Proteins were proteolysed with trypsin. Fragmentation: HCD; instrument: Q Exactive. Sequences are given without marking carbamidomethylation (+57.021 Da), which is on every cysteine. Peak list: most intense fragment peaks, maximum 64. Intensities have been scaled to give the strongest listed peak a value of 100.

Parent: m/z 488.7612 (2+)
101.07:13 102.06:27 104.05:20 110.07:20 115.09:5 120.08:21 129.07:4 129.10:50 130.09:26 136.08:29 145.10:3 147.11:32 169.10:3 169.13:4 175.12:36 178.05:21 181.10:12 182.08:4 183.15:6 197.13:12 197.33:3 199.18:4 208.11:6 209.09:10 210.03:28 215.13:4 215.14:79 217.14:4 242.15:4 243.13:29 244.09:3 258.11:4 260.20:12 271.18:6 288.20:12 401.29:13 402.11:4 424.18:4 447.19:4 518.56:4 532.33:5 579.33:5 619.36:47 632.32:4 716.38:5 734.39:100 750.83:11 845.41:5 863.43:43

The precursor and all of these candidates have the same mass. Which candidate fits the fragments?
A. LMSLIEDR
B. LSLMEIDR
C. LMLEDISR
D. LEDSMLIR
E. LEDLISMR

D, namely LEDSMLIR.

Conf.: high, 99%
Annotated peaks:
y6	734.39
a2	215.14
y5	619.36
y7	863.43
y1	175.12
b2	243.13
imm E	102.06
imm M	104.05
y3	401.29
y2	288.20
y2-NH3	271.18
y4	532.33
y6-H2O	716.38
y7-H2O	845.41
internal DSML	447.19